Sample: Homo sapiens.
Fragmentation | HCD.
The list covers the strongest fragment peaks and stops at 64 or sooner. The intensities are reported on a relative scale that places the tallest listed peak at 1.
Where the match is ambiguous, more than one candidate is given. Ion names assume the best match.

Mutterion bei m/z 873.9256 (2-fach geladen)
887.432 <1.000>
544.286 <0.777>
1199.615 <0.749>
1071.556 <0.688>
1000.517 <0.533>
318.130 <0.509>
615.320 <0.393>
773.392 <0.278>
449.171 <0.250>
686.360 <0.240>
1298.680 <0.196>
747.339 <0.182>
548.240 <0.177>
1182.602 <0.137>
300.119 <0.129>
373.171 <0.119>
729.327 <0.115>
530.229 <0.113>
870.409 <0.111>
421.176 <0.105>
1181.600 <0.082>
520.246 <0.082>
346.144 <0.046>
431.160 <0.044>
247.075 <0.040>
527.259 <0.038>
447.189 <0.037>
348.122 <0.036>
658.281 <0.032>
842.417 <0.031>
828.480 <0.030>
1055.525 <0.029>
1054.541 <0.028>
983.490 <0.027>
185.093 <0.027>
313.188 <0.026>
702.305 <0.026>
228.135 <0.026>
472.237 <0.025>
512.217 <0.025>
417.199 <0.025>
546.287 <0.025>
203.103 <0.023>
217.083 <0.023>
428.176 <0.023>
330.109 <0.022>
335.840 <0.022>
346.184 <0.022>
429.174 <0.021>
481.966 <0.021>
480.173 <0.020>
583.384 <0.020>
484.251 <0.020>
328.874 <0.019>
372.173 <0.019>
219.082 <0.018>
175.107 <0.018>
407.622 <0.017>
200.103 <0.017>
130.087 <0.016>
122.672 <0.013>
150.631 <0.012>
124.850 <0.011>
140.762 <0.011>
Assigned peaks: 175.11 is a2 | 185.09 is b2-H2O | 200.10 is internal QA | 203.10 is b2 | 217.08 is internal TD | 219.08 is internal DM-CO | 228.14 is internal VQ | 247.08 is internal DM | 300.12 is b3-H2O | 313.19 is internal QAI | 318.13 is b3 | 330.11 is internal TDM-H2O | 346.14 is internal DMV | 346.18 is y4 | 348.12 is internal TDM | 421.18 is a4 | 431.16 is b4-H2O | 447.19 is internal TDMV | 449.17 is b4 | 520.25 is a5 | 527.26 is y6-NH3 | 530.23 is b5-H2O | 544.29 is y6 | 548.24 is b5 | 615.32 is y7 | 658.28 is b6-H2O | 686.36 is y8 | 729.33 is b7-H2O | 747.34 is b7 | 773.39 is y9 | 842.42 is b8-H2O | 870.41 is y10-NH3 | 887.43 is y10 | 983.49 is y11-NH3 | 1000.52 is y11 | 1071.56 is y12 | 1181.60 is y13-H2O | 1199.62 is y13 | 1298.68 is y14
Candidates, best first:
1. TTDMVQAINSAAPTGGGR | 99%
Mods: none; Precursor mass error: +0.0 ppm; Share of listed intensity explained: 91%; Backbone bonds with an ion: 12 of 17; Source protein: SPARC-related modular calcium-binding protein 1 (SMOC1, Q9H4F8); Precursor neutral mass: 1745.837 Da; Order taken from the database: P13-T14, G15-R18